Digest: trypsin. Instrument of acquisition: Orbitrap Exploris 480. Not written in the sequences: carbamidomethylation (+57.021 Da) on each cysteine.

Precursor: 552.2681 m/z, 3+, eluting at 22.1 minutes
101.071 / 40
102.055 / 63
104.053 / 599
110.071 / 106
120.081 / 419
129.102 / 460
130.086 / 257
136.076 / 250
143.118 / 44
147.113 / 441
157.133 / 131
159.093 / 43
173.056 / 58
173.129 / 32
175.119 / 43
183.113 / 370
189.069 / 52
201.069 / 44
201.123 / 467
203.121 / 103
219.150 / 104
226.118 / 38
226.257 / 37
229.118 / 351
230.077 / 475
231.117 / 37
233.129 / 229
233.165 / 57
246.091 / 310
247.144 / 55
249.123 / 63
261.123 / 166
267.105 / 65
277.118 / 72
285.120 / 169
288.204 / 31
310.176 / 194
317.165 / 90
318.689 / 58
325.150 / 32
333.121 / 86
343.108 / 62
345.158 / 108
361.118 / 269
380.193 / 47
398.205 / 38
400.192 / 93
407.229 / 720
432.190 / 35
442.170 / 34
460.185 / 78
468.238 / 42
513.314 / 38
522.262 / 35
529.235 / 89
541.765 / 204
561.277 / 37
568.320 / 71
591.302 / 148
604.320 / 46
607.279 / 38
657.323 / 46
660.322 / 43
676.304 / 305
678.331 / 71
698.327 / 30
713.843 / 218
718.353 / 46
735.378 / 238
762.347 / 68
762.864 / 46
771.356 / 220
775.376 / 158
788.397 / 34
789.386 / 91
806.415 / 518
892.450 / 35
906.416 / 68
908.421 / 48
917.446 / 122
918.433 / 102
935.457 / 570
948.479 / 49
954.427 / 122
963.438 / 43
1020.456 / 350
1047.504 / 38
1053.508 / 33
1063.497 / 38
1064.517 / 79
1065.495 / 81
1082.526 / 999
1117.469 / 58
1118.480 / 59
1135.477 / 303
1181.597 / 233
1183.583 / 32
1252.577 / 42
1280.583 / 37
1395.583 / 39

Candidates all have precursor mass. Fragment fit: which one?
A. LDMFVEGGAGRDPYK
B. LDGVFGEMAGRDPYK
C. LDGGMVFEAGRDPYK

C (LDGGMVFEAGRDPYK). b and y ion matches: 9 for A, 10 for B and 14 for C.

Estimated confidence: near certain
Identified fragments:
ion	m/z
Imm-E	102.055
Imm-M	104.053
Imm-F	120.081
y1-H2O	129.102
y1-NH3	130.086
Imm-Y	136.076
y1	147.113
int DG	173.056
int GM	189.069
a2	201.123
int MV-CO	203.121
int VF-CO	219.150
b2	229.118
int DGG	230.077
int MV	231.117
int PY-CO	233.129
int GGM	246.091
int VF	247.144
int FE-CO	249.123
int PY	261.123
int FE	277.118
y2	310.176
b4-H2O	325.150
int GGMV	345.158
int DGGM	361.118
int AGRD	400.192
y3	407.229
y8^2	468.238
y9^2	541.765
y10^2	591.302
y13^2	713.843
y6-NH3	718.353
y6	735.378
y14-H2O^2	762.347
y14^2	771.356
y7-NH3	789.386
y7	806.415
y8-H2O	917.446
y8-NH3	918.433
y8	935.457
y9-H2O	1064.517
y9-NH3	1065.495
y9	1082.526
y10	1181.597